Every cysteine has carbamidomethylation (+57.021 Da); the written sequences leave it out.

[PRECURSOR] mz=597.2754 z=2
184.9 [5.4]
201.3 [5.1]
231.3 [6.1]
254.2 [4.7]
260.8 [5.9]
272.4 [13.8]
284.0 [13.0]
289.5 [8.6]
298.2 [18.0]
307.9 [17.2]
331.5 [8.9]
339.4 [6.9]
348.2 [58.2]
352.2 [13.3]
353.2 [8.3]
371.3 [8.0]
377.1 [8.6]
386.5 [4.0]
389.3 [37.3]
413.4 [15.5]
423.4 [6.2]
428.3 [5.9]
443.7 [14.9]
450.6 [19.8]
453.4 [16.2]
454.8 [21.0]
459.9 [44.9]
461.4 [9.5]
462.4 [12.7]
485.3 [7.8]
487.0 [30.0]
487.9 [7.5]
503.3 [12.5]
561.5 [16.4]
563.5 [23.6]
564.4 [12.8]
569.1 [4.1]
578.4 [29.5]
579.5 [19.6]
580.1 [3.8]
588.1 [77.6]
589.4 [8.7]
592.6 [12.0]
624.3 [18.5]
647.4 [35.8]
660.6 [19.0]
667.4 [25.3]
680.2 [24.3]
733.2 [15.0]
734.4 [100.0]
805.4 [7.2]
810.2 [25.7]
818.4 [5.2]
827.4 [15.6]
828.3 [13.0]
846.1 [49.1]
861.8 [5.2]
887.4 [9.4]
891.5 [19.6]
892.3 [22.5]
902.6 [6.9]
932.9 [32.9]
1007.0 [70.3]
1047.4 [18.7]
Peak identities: {"260.8": "y2 +NK", "348.2": "y3 +S", "461.4": "y4 +I", "647.4": "y5 +W", "734.4": "y6 +S", "805.4": "y7 +A", "892.3": "y8 +S", "389.3": "b4", "459.9": "b5 +A", "733.2": "b7 +SW", "846.1": "b8 +I", "1047.4": "b10 +SN", "284.0": "b3-H2O", "818.4": "a8", "588.1": "precursor-H2O 2+"}
Best candidate: ADDSASWISNK (prob. 99%)
Modifications: none; Molecular formula: C50H76N14O20; Monoisotopic mass: 1192.5360 Da; Mass error: +0.2 ppm; Bonds covered: 8 of 10; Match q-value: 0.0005; Protein match: Os02g0439700 protein (Os02g0439700, Q0E1I1); Residues: 199-209; Organism: Oryza sativa; Stretches of unproven order: A1-D3

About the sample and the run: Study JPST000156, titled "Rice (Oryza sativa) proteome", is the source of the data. The sample was taken from Oryza sativa. Experimental condition: material: undifferentiated cultured cells; extract: tryptic digest; fraction: SCX fraction 1. For digestion, trypsin was used. Instrument: LTQ Orbitrap. The fragment scans are low resolution (about ±0.5 m/z).